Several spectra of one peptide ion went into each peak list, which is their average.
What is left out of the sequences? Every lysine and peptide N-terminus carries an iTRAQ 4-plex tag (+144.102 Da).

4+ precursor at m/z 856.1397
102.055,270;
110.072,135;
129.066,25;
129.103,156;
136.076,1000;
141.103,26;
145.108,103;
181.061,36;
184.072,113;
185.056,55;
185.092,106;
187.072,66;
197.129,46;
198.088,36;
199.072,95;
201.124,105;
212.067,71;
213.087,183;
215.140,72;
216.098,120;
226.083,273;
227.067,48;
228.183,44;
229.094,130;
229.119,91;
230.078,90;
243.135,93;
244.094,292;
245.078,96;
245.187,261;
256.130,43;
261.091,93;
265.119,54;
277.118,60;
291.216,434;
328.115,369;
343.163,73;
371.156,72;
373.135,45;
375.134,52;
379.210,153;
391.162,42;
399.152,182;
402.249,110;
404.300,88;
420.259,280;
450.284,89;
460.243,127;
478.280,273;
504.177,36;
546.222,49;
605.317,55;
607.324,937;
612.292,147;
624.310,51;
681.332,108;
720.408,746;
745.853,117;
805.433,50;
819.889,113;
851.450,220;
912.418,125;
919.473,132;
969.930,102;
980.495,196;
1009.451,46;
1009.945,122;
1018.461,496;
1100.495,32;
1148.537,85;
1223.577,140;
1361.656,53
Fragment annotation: 291.216: y1 +K | 420.259: y2 +E | 805.433: y5 +NRD | 919.473: y6 +N | 460.243: y6²⁺ | 1148.537: y8 +ND | 624.310: y9²⁺ +V | 1361.656: y10 +N | 681.332: y10²⁺ | 745.853: y11²⁺ +E | 912.418: y14²⁺ +DAF | 969.930: y15²⁺ +D | 1018.461: y16²⁺ +P | 379.210: b2 +SF | 478.280: b3 +V | 607.324: b4 +E | 720.408: b5 +I | 851.450: b6 +M | 980.495: b7 +E | 1223.577: b9 +NE | 402.249: y2-H2O | 1009.451: y16-H2O²⁺ | 1009.945: y16-NH3²⁺ | 450.284: a3 | 185.092: int PD-CO | 187.072: int DA | 201.124: int VE-CO | 213.087: int PD | 215.140: int EI-CO | 216.098: int EN-CO | 226.083: int EN-H2O | 227.067: int DE-H2O | 229.094: int NN | 229.119: int VE | 230.078: int ND | 243.135: int EI | 244.094: int EN | 245.078: int DE | 261.091: int ME | 277.118: int FE | 328.115: int PDD | 343.163: int ENV | 373.135: int ENE | 375.134: int MEN | 391.162: int FEN | 399.152: int PDDA | 504.177: int MENE | 546.222: int PDDAF | 102.055: E immonium | 136.076: Y immonium | 145.108: whole tag
Hits: {"SFVEIMENEYPDDAFENVNDNNRDEK": "99%"}
PTMs: only the fixed ones; Calculated mass: 3420.5296 Da; Intensity explained: 85%; Order taken from the database: S1-F2, N8-E9, D13-F15, N19-D20, N22-D24

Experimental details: The sample is from Plasmodium falciparum. The spectra were recorded with HCD fragmentation.